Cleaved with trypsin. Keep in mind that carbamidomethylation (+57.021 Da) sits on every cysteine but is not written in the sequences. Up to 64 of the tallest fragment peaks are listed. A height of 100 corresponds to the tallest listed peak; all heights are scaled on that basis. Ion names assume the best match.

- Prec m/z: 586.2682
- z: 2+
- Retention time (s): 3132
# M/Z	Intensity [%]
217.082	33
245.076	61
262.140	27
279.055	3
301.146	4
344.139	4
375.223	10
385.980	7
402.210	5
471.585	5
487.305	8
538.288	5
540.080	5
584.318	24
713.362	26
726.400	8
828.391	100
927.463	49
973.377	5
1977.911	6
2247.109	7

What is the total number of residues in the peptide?
Number of residues: 9.

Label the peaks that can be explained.
584.318 (y4); 713.362 (y5); 828.391 (y6); 927.463 (y7); 245.076 (b2); 344.139 (b3); 217.082 (a2)

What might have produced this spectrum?
DEVDEYFVR
P(correct): 99%

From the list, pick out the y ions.
y4, y5, y6 and y7.

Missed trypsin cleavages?
The peptide contains none.

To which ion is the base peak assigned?
Identity of m/z 828.391: y6 - the last 6 residues (DEYFVR), charge 1+.